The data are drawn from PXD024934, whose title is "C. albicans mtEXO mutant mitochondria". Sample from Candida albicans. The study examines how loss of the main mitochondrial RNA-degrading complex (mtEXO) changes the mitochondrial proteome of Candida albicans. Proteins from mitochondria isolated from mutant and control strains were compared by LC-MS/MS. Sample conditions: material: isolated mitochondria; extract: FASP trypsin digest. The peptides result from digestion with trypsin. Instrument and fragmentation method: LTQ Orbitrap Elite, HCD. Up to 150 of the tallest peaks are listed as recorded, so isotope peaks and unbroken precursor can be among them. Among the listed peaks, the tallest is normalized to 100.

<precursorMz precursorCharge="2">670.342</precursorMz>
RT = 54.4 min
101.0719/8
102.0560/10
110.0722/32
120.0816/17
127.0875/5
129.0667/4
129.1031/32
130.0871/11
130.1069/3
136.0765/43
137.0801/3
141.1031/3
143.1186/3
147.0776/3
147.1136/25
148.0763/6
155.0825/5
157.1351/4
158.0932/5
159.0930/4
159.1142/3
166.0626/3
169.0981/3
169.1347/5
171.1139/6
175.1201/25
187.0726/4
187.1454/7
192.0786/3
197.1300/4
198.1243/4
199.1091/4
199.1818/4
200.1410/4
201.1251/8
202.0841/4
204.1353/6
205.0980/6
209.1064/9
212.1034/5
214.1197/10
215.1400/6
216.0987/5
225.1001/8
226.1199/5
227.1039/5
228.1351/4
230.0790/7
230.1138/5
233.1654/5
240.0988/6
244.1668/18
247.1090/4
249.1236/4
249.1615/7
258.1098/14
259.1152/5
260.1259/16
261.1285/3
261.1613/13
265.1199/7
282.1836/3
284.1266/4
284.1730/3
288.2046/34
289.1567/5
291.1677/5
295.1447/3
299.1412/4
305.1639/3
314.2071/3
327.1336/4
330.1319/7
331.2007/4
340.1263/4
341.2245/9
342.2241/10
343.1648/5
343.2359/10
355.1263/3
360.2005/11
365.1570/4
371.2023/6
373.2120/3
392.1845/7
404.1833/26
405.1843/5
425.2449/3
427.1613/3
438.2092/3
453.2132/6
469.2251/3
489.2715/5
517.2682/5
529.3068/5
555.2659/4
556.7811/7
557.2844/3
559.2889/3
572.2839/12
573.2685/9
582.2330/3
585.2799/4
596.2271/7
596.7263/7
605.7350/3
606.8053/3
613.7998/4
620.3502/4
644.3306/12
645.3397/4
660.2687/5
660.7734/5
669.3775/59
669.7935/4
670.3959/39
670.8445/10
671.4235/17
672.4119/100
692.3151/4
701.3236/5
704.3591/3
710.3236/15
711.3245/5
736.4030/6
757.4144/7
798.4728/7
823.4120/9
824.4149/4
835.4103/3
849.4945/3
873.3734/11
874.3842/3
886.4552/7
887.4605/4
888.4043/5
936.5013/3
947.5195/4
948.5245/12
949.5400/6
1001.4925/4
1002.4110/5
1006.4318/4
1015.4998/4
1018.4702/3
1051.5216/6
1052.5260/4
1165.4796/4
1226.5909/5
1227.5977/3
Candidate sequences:
1) IGGPEELN[Deamidated]GEPVK (90%)
Modified residues: deamidation on N8
Theoretical neutral mass: 1338.6667 Da
Cleavages seen: 10 of 12
Source protein: Homoaconitase, mitochondrial (LYS4, Q5A644)
Location: 450-462
Measured neutral mass: 1338.669 Da
Interpreted peaks:
ion	m/z
y1	147.1136
y3	343.2359
y5	529.3068
y6	644.3306
y7	757.4144
y8	886.4552
y9	1015.4998
y10++	556.7811
y12	1226.5909
y12++	613.7998
b2	171.1139
b3	228.1351
y1-H2O	129.1031
y1-NH3	130.0871
a2	143.1186
a3	200.1410
Imm-E	102.0560
y1-H2O M+1	130.1069
y10++ M+1	557.2844
y6 M+1	645.3397
y8 M+1	887.4605
y12 M+1	1227.5977